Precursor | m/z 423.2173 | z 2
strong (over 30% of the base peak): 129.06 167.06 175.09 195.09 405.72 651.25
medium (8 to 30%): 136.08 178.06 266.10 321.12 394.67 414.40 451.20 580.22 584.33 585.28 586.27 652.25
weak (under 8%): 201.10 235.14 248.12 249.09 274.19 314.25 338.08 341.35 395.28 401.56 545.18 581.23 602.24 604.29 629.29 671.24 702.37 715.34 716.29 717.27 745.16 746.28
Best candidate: GHAELYR
Certainty: high
PTMs: none
Molecular formula: C37H56N12O11
Theoretical neutral mass: 844.4192 Da
Backbone bonds with an ion: 6 of 6
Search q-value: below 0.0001
Precursor neutral mass: 844.420 Da
What each peak is:
  136.08 Y immonium
  167.06 a2
  175.09 y1
  195.09 b2
  248.12 b3-H2O
  266.10 b3
  321.12 y2-NH3
  338.08 y2
  394.67 y6^2+
  414.40 precursor-H2O^2+
  451.20 y3
  580.22 y4
  581.23 y4 M+1
  651.25 y5
  652.25 y5 M+1
  671.24 b6

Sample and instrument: Proteins were cut into peptides with trypsin. Spectra from Orbitrap Fusion, fragmentation method HCD. Fragment masses are of low resolution, good to about 0.5 m/z.